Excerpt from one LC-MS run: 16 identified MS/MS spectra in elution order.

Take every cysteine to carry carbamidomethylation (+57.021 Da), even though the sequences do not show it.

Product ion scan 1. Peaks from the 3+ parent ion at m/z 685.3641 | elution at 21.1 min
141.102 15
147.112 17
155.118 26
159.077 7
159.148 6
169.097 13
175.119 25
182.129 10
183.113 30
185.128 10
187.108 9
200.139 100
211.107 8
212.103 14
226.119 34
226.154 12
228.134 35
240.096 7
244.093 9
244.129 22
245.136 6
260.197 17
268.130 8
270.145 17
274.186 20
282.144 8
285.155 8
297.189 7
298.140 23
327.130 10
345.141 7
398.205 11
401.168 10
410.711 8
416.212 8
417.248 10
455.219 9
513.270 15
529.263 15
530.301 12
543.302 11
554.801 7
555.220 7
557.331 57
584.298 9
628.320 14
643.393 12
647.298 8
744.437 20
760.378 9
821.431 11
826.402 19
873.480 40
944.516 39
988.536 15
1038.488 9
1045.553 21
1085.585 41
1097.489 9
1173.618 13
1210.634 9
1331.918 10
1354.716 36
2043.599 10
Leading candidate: NLGTADKPATPSTDKPAELK, very likely
Protein's organism: Madurella mycetomatis
Neutral mass: 2053.070 Da
Order taken from the database: N1-L2, T4-K7, P8-T10, S12-K15, P16-E18
Peak identities:
147.112  y(1)+
200.139  a(2)+
211.107  b(2)-NH3+
228.134  b(2)+
260.197  y(2)+
268.130  b(3)-NH3+
270.145  int(PAT)
285.155  b(3)+
298.140  int(PAE)
345.141  int(GTAD)
401.168  int(PSTD)
529.263  int(PSTDK)
543.302  y(10)++
557.331  y(5)+
988.536  y(9)+
1085.585  y(10)+
1354.716  y(13)+
Another precursor seems to contribute: KADTPKDQQTAETIQNIR/3 at m/z 686.36, with y(1)+ 175.119, b(4)+ 416.212, b(5)+ 513.270, y(5)+ 643.393, y(6)+ 744.437, y(7)+ 873.480, y(8)+ 944.516, y(10)+ 1173.618

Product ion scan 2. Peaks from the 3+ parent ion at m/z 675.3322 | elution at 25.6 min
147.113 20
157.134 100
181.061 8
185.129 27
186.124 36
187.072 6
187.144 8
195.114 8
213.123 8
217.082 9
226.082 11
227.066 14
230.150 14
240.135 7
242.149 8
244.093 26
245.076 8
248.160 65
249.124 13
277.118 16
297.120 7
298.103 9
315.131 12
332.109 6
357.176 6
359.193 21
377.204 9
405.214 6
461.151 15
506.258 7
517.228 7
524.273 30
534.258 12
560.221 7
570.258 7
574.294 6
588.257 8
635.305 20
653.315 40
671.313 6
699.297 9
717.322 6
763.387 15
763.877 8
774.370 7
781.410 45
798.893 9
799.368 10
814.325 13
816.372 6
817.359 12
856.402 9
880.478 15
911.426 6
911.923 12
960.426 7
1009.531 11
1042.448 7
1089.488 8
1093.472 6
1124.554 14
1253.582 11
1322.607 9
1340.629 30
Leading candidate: ALQDAGKSEDEVKEFETK, near certain
Neutral mass: 2022.975 Da
Order taken from the database: A1-L2, A5-K7
Peak identities:
147.113  y(1)+
157.134  a(2)+
185.129  b(2)+
186.124  int(GK)
187.072  int(DA)
217.082  int(SE)
227.066  int(ED-H2O)
230.150  y(2)-H2O+
242.149  int(LQ)
244.093  int(QD)
245.076  int(ED)
248.160  y(2)+
249.124  int(EF-CO)
277.118  int(EF)
315.131  int(QDA)
332.109  int(SED)
357.176  int(LQD)
359.193  y(3)-H2O+
377.204  y(3)+
405.214  int(KEF)
461.151  int(SEDE)
506.258  y(4)-H2O+
524.273  y(4)+
534.258  int(KEFE)
635.305  y(5)-H2O+
653.315  y(5)+
781.410  y(6)+
798.893  y(14)++
856.402  y(15)++
880.478  y(7)+
911.426  y(16)-H2O++
911.923  y(16)-NH3++
1009.531  y(8)+
1124.554  y(9)+
1253.582  y(10)+
1322.607  y(11)-H2O+
1340.629  y(11)+

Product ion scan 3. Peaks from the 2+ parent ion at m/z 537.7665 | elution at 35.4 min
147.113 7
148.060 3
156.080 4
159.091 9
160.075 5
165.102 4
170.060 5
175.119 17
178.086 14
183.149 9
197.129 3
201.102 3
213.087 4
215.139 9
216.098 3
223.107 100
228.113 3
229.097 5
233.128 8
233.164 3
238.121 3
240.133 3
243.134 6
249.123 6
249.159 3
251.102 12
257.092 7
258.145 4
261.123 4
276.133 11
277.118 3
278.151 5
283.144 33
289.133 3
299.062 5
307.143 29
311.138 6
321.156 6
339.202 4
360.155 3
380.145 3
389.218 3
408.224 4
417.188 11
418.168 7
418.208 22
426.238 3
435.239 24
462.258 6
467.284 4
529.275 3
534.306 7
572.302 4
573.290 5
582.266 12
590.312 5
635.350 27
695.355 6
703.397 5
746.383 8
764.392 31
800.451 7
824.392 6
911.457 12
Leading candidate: YFETVPYR, near certain
Protein's organism: Madurella mycetomatis
Neutral mass: 1073.518 Da
Order taken from the database: P6-Y7
Peak identities:
175.119  y(1)+
283.144  a(2)+
311.138  b(2)+
321.156  y(2)-NH3+
418.208  y(3)-NH3+
435.239  y(3)+
534.306  y(4)+
635.350  y(5)+
746.383  y(6)-H2O+
764.392  y(6)+
911.457  y(7)+
Another precursor seems to contribute: SYELFQCK/2 at m/z 537.75, with y(1)+ 147.113, b(2)+ 251.102, y(2)+ 307.143, b(3)+ 380.145, y(4)+ 582.266, y(5)+ 695.355, y(6)+ 824.392

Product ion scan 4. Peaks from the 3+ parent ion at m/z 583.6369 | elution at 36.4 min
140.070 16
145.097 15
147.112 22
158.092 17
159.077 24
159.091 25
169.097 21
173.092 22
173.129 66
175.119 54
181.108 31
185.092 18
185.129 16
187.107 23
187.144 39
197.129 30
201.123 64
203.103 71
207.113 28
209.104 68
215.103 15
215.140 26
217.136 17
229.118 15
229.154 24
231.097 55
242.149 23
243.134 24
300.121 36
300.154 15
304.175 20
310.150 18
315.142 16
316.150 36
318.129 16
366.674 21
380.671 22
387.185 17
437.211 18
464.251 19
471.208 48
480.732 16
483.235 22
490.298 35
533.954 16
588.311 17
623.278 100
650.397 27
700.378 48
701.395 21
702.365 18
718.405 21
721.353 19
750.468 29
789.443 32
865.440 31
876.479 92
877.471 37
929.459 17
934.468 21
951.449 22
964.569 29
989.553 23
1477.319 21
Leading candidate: HALDADHISAIDLTTR, near certain
Protein's organism: Madurella mycetomatis
Neutral mass: 1747.889 Da
Order taken from the database: H1-A2, L3-D4, A5-D6, I11-D12, L13-T15
Peak identities:
158.092  y(1)-NH3+
175.119  y(1)+
181.108  a(2)+
209.104  b(2)+
300.154  int(ALD)
304.175  b(3)-H2O+
380.671  b(7)++
387.185  int(SAID)
437.211  b(4)+
480.732  b(9)++
490.298  y(4)+
623.278  b(6)+
701.395  y(6)-NH3+
718.405  y(6)+
789.443  y(7)+
876.479  y(8)+
989.553  y(9)+

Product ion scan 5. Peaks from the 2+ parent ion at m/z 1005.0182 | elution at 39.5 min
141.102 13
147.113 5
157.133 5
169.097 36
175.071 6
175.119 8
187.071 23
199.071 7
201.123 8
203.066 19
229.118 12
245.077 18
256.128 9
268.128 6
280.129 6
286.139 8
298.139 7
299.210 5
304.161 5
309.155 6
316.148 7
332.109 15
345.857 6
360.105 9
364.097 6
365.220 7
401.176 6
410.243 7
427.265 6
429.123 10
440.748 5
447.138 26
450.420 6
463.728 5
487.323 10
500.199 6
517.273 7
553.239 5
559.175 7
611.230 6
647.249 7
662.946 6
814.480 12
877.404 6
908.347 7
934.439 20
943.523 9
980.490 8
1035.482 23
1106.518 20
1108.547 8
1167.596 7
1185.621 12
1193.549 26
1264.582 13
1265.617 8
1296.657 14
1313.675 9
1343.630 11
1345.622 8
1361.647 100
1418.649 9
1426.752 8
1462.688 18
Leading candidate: GEVEPAIQQNEAQQNLLK, near certain
Protein's organism: Madurella mycetomatis
Neutral mass: 2008.022 Da
Order taken from the database: G1-E2, E4-A6, Q9-N10, A12-Q14, N15-L17
Peak identities:
147.113  y(1)+
187.071  b(2)+
268.128  b(3)-H2O+
286.139  b(3)+
487.323  y(4)+
814.480  y(7)+
943.523  y(8)+
1167.596  y(10)-H2O+
1185.621  y(10)+
1296.657  y(11)-NH3+
1313.675  y(11)+
1426.752  y(12)+
Another precursor seems to contribute: SDEDVTPASATGSSWVNER/2 at m/z 1004.45, with y(1)+ 175.119, b(2)+ 203.066, y(2)+ 304.161, b(3)+ 332.109, b(4)+ 447.138, y(4)+ 517.273, b(6)+ 647.249, y(8)+ 934.439, y(9)+ 1035.482, y(10)+ 1106.518, y(11)+ 1193.549, y(12)+ 1264.582, y(13)+ 1361.647, y(14)+ 1462.688

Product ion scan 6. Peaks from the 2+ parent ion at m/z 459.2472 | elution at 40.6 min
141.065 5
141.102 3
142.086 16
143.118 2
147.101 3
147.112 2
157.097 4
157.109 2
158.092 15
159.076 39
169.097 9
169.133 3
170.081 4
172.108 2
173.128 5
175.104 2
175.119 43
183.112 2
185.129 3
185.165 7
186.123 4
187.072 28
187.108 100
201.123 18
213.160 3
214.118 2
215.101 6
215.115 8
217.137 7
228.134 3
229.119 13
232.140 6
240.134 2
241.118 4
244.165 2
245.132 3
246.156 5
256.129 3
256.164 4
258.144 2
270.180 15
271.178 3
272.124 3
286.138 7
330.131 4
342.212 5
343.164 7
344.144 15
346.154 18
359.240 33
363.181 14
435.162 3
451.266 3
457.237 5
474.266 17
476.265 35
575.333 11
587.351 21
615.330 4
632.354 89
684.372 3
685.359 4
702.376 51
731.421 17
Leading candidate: DAVGVIMGR, near certain
Protein's organism: Madurella mycetomatis
Neutral mass: 916.480 Da
Order taken from the database: D1-A2
Peak identities:
157.097  int(VG)
157.109  y(1)-H2O+
158.092  y(1)-NH3+
159.076  a(2)+
175.119  y(1)+
185.165  int(VI-CO)
187.072  b(2)+
213.160  int(VI)
215.115  y(2)-NH3+
217.137  int(IM-CO)
228.134  int(AVG)
232.140  y(2)+
245.132  int(IM)
256.164  int(VGV)
258.144  a(3)+
270.180  int(GVI)
286.138  b(3)+
343.164  b(4)+
346.154  y(3)-NH3+
363.181  y(3)+
476.265  y(4)+
575.333  y(5)+
615.330  y(6)-NH3+
632.354  y(6)+
731.421  y(7)+

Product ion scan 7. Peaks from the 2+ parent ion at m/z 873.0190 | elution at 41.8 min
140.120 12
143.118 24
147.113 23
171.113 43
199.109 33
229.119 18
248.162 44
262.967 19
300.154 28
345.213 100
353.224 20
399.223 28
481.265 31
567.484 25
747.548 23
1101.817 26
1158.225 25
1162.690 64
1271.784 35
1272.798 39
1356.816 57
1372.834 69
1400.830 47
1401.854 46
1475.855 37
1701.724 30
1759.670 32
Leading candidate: AVVEALPRPVPGITPTK, very likely
Protein's organism: Madurella mycetomatis
Neutral mass: 1744.023 Da
Order taken from the database: A1-V2, A5-L6, P7-T14
Peak identities:
143.118  a(2)+
147.113  y(1)+
171.113  b(2)+
199.109  int(TP)
229.119  int(VE)
248.162  y(2)+
300.154  int(VEA)
345.213  y(3)+
399.223  b(4)+
1162.690  y(11)+
1372.834  a(14)+
1400.830  b(14)+
1475.855  y(14)+

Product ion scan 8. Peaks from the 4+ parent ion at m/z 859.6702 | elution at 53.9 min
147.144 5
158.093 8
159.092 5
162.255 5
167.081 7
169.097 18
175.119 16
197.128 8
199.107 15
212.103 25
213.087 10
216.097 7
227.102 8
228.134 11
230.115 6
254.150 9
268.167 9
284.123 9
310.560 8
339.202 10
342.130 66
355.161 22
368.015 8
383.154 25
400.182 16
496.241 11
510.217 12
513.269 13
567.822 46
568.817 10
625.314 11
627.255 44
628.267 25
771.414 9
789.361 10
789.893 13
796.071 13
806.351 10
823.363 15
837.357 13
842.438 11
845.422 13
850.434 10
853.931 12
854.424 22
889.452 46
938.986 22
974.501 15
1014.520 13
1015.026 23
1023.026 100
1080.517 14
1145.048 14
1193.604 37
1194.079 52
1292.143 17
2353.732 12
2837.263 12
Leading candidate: LNPNWNDPVPEDPAVAQEAEDKRFELASQR, very likely
Protein's organism: Madurella mycetomatis
Neutral mass: 3434.652 Da
Order taken from the database: L1-N2, P3-W5, N6-V9, E18-D21, K22-R23, F24-Q29
Peak identities:
158.093  y(1)-NH3+
159.092  immonium W
169.097  int(PA)
175.119  y(1)+
197.128  int(PV)
199.107  int(PE-CO)
212.103  int(NP)
213.087  int(DP)
216.097  int(SQ)
227.102  int(PE)
228.134  b(2)+
268.167  int(PAV)
284.123  int(DPA)
339.202  int(PAVA)
342.130  int(PED)
400.182  int(AQEA)
510.217  int(PEDPA)
567.822  y(9)++
625.314  b(5)+
627.255  int(PNWND)
789.893  y(13)++
796.071  y(21)+++
837.357  b(7)-NH3+
845.422  y(14)-NH3++
850.434  y(7)+
853.931  y(14)++
889.452  y(15)++
938.986  y(16)++
974.501  y(17)++
1014.520  y(18)-NH3++
1015.026  y(18)-NH3++ 13C
1023.026  y(18)++
1080.517  y(19)++
1145.048  y(20)++
1193.604  y(21)++

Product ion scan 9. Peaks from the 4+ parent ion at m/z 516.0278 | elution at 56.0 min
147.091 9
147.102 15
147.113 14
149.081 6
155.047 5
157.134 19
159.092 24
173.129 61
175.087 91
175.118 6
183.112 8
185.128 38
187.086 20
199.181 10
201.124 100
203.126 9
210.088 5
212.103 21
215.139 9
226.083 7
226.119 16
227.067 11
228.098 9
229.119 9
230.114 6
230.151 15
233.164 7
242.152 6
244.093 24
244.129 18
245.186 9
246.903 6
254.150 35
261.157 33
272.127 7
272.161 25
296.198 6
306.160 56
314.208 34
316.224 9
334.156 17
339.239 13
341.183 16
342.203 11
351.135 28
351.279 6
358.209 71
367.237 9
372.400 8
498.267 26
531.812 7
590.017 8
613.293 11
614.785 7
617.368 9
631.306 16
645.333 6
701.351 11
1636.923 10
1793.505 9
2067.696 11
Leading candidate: DQTKLDKFLIDLDGTPNK, very likely
Protein's organism: Madurella mycetomatis
Neutral mass: 2060.082 Da
Order taken from the database: D1-Q2, T3-D6, K7-L12, D13-T15
Peak identities:
147.113  y(1)+
226.083  b(2)-H2O+
227.067  b(2)-NH3+
244.093  b(2)+
244.129  y(2)-NH3+
261.157  y(2)+
341.183  y(3)-NH3+
342.203  int(LID)
358.209  y(3)+
498.267  y(5)-H2O+
613.293  y(6)-H2O+
631.306  y(6)+
701.351  b(6)+

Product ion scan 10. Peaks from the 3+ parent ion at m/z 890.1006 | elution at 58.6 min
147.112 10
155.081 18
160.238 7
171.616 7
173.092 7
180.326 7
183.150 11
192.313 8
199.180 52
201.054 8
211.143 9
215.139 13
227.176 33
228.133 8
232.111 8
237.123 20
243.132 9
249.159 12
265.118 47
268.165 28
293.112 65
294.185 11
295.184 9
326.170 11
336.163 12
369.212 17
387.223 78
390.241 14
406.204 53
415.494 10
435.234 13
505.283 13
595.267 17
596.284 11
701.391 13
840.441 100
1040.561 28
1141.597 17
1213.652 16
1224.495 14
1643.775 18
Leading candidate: LLYELTYEDNSDATSLPTHVCVK, very likely
Protein's organism: Madurella mycetomatis
Neutral mass: 2667.280 Da
Order taken from the database: E4-E8, D9-A13, S15-L16, P17-H19, C21-V22
Peak identities:
147.112  y(1)+
199.180  a(2)+
227.176  b(2)+
390.241  b(3)+
406.204  y(3)+
435.234  int(PTHV)
505.283  y(4)+
595.267  int(PTHVC)
840.441  y(7)+
1040.561  y(9)+
1141.597  y(10)+
1643.775  y(15)+

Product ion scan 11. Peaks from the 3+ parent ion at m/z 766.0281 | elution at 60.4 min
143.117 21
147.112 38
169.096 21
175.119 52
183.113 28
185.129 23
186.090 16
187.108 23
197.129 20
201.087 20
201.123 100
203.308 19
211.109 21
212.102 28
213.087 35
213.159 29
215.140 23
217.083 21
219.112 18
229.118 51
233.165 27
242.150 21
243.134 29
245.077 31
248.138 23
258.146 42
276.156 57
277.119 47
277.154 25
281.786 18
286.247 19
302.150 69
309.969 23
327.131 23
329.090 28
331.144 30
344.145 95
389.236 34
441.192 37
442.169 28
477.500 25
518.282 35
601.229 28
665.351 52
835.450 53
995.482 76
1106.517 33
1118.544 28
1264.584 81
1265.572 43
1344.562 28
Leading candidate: VEDLQESDVGTQCGLFEIEK, very likely
Protein's organism: Madurella mycetomatis
Neutral mass: 2295.062 Da
Order taken from the database: V1-E2, L4-Q12, G14-L15
Peak identities:
147.112  y(1)+
201.123  a(2)+
211.109  b(2)-H2O+
215.140  int(EI-CO)
217.083  int(ES)
229.118  b(2)+
242.150  int(LQ)
243.134  int(EI)
245.077  int(ED)
258.146  y(2)-H2O+
276.156  y(2)+
277.119  int(FE)
331.144  int(CGL)
344.145  b(3)+
389.236  y(3)+
518.282  y(4)+
665.351  y(5)+
835.450  y(7)+
995.482  y(8)+
1106.517  y(9)-NH3+
1264.584  y(11)-NH3+

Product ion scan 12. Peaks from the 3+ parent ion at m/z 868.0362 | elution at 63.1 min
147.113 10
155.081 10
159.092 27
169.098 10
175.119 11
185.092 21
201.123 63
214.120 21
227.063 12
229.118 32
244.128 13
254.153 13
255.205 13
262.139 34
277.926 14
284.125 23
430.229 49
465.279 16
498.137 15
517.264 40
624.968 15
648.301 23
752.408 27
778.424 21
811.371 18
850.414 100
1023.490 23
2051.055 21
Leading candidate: VEDDDDSPGLKDGFDWYMSPADK, very likely
Protein's organism: Madurella mycetomatis
Neutral mass: 2601.087 Da
Order taken from the database: V1-E2, D3-W16, P20-A21
Peak identities:
147.113  y(1)+
155.081  int(PG)
159.092  immonium W
169.098  int(PA)
185.092  int(SP)
201.123  a(2)+
229.118  b(2)+
244.128  y(2)-H2O+
262.139  y(2)+
284.125  int(PAD)
430.229  y(4)+
517.264  y(5)+
648.301  y(6)+
811.371  y(7)+

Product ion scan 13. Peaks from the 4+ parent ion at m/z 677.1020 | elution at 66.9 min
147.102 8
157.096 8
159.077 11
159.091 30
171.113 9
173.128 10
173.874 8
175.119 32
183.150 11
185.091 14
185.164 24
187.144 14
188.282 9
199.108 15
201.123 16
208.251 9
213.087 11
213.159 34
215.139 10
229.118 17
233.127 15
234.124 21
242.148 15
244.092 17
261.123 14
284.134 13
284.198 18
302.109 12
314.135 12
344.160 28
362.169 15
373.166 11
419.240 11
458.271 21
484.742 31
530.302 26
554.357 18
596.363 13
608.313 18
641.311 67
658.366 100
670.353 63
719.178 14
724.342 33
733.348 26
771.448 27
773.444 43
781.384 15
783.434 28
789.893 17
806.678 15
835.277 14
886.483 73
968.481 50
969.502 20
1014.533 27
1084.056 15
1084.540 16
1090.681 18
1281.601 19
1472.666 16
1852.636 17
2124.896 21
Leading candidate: RGTSKPPEDPTDPSLLQDIPSWLR, very likely
Protein's organism: Madurella mycetomatis
Neutral mass: 2704.379 Da
Order taken from the database: R1-K5, P6-D9, P10-D12, P13-S14, P20-L23
Peak identities:
157.096  int(PS-CO)
159.077  int(GT)
159.091  immonium W
171.113  int(PT-CO)
173.128  int(SL-CO)
175.119  y(1)+
185.091  int(PS)
199.108  int(PT)
201.123  int(SL)
213.087  int(DP)
229.118  int(DI)
242.148  int(LQ)
244.092  int(QD)
314.135  int(DPT)
484.742  b(9)++
530.302  b(5)+
641.311  b(12)++
658.366  y(5)+
724.342  b(14)-H2O++
733.348  b(14)++
771.448  y(6)+
781.384  b(15)-NH3++
789.893  b(15)++
886.483  y(7)+
968.481  b(9)+
1014.533  y(8)+
1281.601  b(12)+

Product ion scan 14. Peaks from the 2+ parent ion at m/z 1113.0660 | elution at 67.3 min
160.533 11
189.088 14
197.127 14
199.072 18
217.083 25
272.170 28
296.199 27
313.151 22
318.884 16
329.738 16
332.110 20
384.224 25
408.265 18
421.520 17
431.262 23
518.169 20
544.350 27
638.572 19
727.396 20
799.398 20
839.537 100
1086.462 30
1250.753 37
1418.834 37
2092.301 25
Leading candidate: DTDADSTTPAPTNVPVVLNLGK, very likely
Protein's organism: Madurella mycetomatis
Neutral mass: 2224.117 Da
Order taken from the database: D1-T2, A4-D5, S6-T8, P9-A10, P11-V14, P15-V17, N19-K22
Peak identities:
189.088  a(2)+
197.127  int(VP)
199.072  b(2)-H2O+
217.083  b(2)+
296.199  int(VPV)
313.151  int(PTN)
332.110  b(3)+
431.262  y(4)+
518.169  b(5)+
544.350  y(5)+
839.537  y(8)+
1250.753  y(12)+
1418.834  y(14)+

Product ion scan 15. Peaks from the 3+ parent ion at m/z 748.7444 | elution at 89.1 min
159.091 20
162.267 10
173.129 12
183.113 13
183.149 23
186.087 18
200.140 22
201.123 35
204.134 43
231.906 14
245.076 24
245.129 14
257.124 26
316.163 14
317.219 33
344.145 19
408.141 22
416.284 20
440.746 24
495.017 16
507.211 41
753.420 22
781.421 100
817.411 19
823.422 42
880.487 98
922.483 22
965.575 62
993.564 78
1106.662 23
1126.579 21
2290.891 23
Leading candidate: LTRPSPEVIISEVYDEVIGK, very likely
Protein's organism: Madurella mycetomatis
Neutral mass: 2243.211 Da
Order taken from the database: L1-E7, S11-E12, Y14-E16, G19-K20
Peak identities:
173.129  int(IS-CO)
183.113  int(IS-H2O)
201.123  int(IS)
204.134  y(2)+
245.076  int(DE)
317.219  y(3)+
344.145  int(DEV)
408.141  int(YDE)
416.284  y(4)+
440.746  b(8)++
507.211  int(EVYD)
753.420  a(7)+
781.421  b(7)+
823.422  y(7)+
880.487  b(8)+
922.483  y(8)+
965.575  a(9)+
993.564  b(9)+
1106.662  b(10)+

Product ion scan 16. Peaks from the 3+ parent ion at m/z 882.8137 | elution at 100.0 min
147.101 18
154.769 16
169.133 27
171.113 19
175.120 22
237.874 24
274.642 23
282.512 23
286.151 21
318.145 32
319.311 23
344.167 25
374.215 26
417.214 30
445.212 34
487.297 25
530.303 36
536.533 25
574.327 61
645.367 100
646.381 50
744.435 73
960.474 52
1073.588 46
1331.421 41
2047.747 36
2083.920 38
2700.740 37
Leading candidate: LMAEVPYGVLLSGGLDSSLVASIAQR, very likely
Protein's organism: Madurella mycetomatis
Neutral mass: 2645.419 Da
Order taken from the database: L1-E4, V5-V9, L10-L19, A24-Q25
Peak identities:
171.113  int(GL)
175.120  y(1)+
286.151  y(2)-NH3+
318.145  int(PYG)
374.215  y(3)+
417.214  a(4)+
445.212  b(4)+
487.297  y(4)+
574.327  y(5)+
645.367  y(6)+
744.435  y(7)+
960.474  b(9)+

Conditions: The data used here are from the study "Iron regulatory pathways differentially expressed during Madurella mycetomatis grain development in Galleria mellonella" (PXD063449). Organism(s): Madurella mycetomatis. Experimental condition: strain: MM55; material: mycelia; treatment: iron limitation; time: 7 days; medium: iron-deplete yeast nitrogen base with glucose and glutamine, pH 6.5; extract: SDS lysate, FASP tryptic digest. Digested with trypsin. Mass spectrometer Q Exactive, fragmentation HCD.